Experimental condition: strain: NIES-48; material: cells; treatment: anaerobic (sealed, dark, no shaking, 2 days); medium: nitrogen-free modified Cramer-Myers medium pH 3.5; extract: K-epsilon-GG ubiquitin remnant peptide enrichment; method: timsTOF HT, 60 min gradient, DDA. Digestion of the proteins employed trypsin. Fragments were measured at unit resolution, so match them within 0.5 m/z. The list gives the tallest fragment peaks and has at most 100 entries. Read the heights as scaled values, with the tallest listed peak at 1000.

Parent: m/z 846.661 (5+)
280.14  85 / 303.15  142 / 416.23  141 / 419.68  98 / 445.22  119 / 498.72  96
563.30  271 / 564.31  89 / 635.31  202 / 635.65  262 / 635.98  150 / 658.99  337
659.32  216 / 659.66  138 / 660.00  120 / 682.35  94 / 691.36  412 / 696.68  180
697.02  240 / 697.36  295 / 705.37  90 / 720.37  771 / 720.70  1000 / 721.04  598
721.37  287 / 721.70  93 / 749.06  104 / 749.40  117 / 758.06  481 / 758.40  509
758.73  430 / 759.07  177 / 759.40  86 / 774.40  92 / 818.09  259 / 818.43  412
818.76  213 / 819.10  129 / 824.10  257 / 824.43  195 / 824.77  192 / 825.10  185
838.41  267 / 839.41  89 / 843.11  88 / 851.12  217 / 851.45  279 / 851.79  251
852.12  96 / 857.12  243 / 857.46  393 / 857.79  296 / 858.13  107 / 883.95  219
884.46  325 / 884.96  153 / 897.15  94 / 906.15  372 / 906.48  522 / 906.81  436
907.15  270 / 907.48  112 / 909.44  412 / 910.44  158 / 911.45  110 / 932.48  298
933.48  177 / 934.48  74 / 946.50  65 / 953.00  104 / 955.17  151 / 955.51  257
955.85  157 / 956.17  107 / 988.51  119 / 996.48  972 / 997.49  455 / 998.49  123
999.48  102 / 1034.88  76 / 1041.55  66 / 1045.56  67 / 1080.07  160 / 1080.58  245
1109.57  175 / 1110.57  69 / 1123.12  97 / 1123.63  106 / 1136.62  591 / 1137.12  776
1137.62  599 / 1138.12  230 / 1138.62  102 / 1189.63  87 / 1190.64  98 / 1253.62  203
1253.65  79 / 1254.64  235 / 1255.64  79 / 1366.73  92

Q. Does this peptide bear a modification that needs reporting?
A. Yes. Modification list: oxidation on M31.

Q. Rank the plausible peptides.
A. DTRYPIFTFRWLAVHALAIPTVFFLGSISAM[Oxidation]QFIQR (confidence 0.99)

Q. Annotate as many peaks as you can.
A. 303.15 = y2, 416.23 = y3, 563.30 = y4, 691.36 = y5, 838.41 = y6, 909.44 = y7, 996.48 = y8, 1109.57 = y9, 1253.62 = y11, 1366.73 = y12, 884.46 = b14++, 1080.07 = b18++, 720.70 = b18+++, 1137.12 = b19++, 758.40 = b19+++, 857.46 = b22+++, 906.48 = b23+++, 1123.63 = b9-H2O, 843.11 = precursor-H2O^5, 564.31 = y4 iso1, 839.41 = y6 iso1, 910.44 = y7 iso1, 997.49 = y8 iso1, 1110.57 = y9 iso1

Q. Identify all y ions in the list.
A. y2, y3, y4, y5, y6, y7, y8, y9, y11 and y12.

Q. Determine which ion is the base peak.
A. Identity of m/z 720.70: b18+++ - the first 18 residues (DTRYPIFTFRWLAVHALA), charge 3+.

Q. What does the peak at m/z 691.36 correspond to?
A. The peak at m/z 691.36 is assigned to y5, which represents the last 5 residues (QFIQR), charge 1+.

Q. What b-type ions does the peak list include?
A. b14, b18, b19, b22 and b23.